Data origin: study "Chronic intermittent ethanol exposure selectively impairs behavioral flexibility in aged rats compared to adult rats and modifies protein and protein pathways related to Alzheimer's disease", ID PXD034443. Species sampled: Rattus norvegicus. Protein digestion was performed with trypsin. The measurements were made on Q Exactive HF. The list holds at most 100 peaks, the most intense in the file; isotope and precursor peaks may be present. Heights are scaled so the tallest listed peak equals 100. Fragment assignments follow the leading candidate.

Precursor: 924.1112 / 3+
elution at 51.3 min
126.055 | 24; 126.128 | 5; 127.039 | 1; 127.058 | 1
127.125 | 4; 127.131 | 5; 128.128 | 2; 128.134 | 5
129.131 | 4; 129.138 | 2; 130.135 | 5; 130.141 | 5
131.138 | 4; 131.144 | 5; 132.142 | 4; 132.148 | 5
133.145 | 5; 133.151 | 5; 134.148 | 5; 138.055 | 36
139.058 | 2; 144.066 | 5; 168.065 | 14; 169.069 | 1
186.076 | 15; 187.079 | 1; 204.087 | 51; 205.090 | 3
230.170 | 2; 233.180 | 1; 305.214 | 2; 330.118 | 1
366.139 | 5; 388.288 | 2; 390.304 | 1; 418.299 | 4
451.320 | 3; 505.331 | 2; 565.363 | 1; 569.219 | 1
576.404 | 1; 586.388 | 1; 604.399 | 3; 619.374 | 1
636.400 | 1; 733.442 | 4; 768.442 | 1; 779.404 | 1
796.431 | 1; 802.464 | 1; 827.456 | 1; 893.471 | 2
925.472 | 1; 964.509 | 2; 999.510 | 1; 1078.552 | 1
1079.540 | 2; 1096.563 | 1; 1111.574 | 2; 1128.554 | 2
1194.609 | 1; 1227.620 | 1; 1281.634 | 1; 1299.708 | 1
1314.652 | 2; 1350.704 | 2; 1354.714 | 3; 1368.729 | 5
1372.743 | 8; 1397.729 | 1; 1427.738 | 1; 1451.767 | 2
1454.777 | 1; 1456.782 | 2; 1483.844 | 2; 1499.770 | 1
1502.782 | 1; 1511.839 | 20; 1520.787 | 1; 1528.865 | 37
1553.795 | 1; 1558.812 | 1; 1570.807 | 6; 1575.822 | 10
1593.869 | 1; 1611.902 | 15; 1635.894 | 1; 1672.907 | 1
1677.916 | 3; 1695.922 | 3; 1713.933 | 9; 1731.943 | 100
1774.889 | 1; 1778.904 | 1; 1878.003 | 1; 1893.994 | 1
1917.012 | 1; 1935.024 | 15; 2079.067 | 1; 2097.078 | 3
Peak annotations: y1 +K[TMTpro] = 451.320, y2 +N = 565.363, y7 = 1111.574, b1 +[TMTpro]-L = 418.299, b2 +S = 505.331, b3 +V = 604.399, b4 +E = 733.442, b5 +C[Carbamidomethyl] = 893.471, b6 +A = 964.509, a1 = 390.304, HexNAc fragment = 138.055, HexNAc fragment = 144.066, HexNAc-2H2O = 168.065, HexNAc-H2O = 186.076, HexNAc = 204.087, HexHexNAc = 366.139, Y0 = 1528.865, Y1 = 1731.943, Y1+Fuc = 1878.003, Y2 = 1935.024, Y3 = 2097.078, intact tag = 305.214, reporter = 126.128, reporter = 127.125, reporter = 127.131, reporter = 128.128, reporter = 128.134, reporter = 129.131, reporter = 129.138, reporter = 130.135, reporter = 130.141, reporter = 131.138, reporter = 131.144, reporter = 132.142, reporter = 132.148, reporter = 133.145, reporter = 133.151, reporter = 134.148, HexNAc fragment M+1 = 139.058, HexNAc-2H2O M+1 = 169.069, HexNAc-H2O M+1 = 187.079, HexNAc M+1 = 205.090
Proposed peptide: [TMTpro]-LSVEC[Carbamidomethyl]AN[Glycan:HexNAc3Hex3Fuc1]K[TMTpro]
Confidence: fairly high
Also possible: none found
Mods: a TMTpro tag on the N-terminus, carbamidomethylation on C5, an N-glycan of composition HexNAc3Hex3Fuc1 on N7 and a TMTpro tag on K8
Monoisotopic mass: 2769.3121 Da
Precursor error: -0.1 ppm
Bonds covered: 7 of 7
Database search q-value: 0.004
Taxon: Rattus norvegicus
Observed mass: 2769.312 Da
Residues the ladder does not order: none